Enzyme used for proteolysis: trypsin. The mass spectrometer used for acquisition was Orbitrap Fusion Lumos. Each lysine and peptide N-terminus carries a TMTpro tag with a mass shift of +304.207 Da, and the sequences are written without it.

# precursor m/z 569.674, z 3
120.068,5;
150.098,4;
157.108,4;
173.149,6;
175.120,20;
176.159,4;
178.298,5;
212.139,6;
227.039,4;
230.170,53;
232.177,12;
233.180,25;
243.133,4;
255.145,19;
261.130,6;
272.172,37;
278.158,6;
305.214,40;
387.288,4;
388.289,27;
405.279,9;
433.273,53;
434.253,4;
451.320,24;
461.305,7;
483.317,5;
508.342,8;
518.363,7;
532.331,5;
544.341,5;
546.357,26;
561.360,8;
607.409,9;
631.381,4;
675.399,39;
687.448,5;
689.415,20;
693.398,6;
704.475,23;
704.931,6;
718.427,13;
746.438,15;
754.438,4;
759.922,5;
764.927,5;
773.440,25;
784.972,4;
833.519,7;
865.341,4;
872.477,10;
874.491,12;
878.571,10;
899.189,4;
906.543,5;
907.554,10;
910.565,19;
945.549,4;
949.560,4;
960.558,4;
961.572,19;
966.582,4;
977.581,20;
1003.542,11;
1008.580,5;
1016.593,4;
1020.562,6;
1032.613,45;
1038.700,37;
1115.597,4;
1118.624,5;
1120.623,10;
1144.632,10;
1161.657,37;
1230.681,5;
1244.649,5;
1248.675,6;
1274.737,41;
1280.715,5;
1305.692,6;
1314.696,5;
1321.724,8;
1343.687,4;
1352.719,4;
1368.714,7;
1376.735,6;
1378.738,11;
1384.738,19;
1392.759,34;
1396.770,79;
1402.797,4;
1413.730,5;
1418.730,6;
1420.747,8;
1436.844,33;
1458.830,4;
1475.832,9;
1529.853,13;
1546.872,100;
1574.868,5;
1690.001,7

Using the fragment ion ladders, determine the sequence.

Precursor neutral mass is 1706.000 Da (m/z 569.674, charge state 3+).

The y ladder begins at 19.018 (water plus a proton) and is read from the C-terminus:
y1 175.120: +156.102 = R
y2 272.172: +97.052 = P
y3 704.475: +432.303 = K(+304.21)
y4 833.519: +129.044 = E
y5 961.572: +128.053 = Q
y6 1032.613: +71.041 = A
y7 1161.657: +129.044 = E
y8 1274.737: +113.080 = L/I
From the last y ion up to MH+: 432.27 = Q with the terminal +304.21

The b series goes from the N-terminus, and its starting value is a proton (1.007):
b1 433.273: +432.266 = Q with the terminal +304.21
b2 546.357: +113.084 = L/I
b3 675.399: +129.042 = E
b4 746.438: +71.039 = A
b5 874.491: +128.053 = Q
b6 1003.542: +129.051 = E
Difference between MH+ less water and the last b ion: 685.45 = a gap (residues unknown)

Match = QIEAQEKPR, mass (calc.) = 1705.997 Da. Telling L from I takes more than these masses.

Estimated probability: 0.99
Matched peaks:
433.273 → b1
1032.613 → y6
1274.737 → y8
305.214 → tag ion
675.399 → b3
272.172 → y2
1161.657 → y7
546.357 → b2
704.475 → y3
175.120 → y1
961.572 → y5
255.145 → y2-NH3
746.438 → b4
718.427 → b7²⁺
874.491 → b5
1003.542 → b6
1144.632 → y7-NH3
405.279 → a1
518.363 → a2
833.519 → y4
687.448 → y3-NH3
157.108 → y1-H2O